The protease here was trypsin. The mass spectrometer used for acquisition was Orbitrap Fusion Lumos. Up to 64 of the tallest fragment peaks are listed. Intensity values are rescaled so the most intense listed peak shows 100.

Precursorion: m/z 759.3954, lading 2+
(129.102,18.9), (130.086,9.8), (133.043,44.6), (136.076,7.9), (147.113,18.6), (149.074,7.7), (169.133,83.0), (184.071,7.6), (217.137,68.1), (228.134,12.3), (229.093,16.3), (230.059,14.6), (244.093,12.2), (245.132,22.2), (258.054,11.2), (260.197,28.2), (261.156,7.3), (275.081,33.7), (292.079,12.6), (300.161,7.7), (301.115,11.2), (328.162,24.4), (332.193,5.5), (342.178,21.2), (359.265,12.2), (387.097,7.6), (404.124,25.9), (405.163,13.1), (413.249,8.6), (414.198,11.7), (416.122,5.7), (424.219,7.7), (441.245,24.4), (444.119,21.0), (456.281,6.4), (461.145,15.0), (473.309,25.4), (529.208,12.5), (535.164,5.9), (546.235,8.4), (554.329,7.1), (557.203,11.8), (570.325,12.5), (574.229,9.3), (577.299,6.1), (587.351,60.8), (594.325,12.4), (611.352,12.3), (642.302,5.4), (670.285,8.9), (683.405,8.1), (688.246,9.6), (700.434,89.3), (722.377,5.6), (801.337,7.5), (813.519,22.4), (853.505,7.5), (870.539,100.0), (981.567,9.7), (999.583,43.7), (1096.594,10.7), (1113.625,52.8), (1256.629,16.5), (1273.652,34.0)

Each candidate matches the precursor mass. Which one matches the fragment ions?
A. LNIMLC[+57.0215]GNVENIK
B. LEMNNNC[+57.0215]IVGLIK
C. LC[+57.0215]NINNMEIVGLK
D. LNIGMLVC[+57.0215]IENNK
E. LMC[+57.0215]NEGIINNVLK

Chosen: E (LMC[+57.0215]NEGIINNVLK).

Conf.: confident, 99%
Interpreted peaks:
mz,ion
147.113,y1
260.197,y2
359.265,y3
473.309,y4
587.351,y5
700.434,y6
813.519,y7
870.539,y8
999.583,y9
1113.625,y10
1273.652,y11
245.132,b2
405.163,b3
129.102,y1-H2O
130.086,y1-NH3
456.281,y4-NH3
570.325,y5-NH3
683.405,y6-NH3
981.567,y9-H2O
1096.594,y10-NH3
1256.629,y11-NH3
688.246,b6-NH3
217.137,a2
228.134,int(IN)
229.093,int(NN)
244.093,int(NE)
275.081,int(C[+57.0215]N)
292.079,int(MC[+57.0215])
301.115,int(NEG)
328.162,int(NNV)
342.178,int(INN)
404.124,int(C[+57.0215]NE)
414.198,int(NEGI)
441.245,int(INNV)
461.145,int(C[+57.0215]NEG)
535.164,int(MC[+57.0215]NE)
133.043,imm(C(cam))